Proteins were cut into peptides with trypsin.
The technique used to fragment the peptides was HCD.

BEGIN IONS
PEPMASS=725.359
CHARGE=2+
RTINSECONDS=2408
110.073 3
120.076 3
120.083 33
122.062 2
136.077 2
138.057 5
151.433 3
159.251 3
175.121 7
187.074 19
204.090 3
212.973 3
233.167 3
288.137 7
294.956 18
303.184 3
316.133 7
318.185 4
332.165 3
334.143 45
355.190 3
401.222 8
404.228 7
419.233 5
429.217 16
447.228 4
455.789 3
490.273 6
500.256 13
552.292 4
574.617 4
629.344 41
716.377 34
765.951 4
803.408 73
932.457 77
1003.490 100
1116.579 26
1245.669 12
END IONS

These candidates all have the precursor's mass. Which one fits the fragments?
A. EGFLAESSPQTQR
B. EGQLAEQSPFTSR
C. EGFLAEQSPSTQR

The peptide is EGFLAESSPQTQR (A). How many b and y ions does each candidate match? 11 for A, 2 for B and 9 for C.

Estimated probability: 0.99
Annotation:
1003.490 → y9
932.457 → y8
803.408 → y7
334.143 → b3
629.344 → y5
716.377 → y6
120.083 → imm(F)
1116.579 → y10
187.074 → b2
429.217 → b4-H2O
500.256 → b5-H2O
175.121 → y1
404.228 → y3
316.133 → b3-H2O
419.233 → a4
447.228 → b4
318.185 → internal GFL
303.184 → y2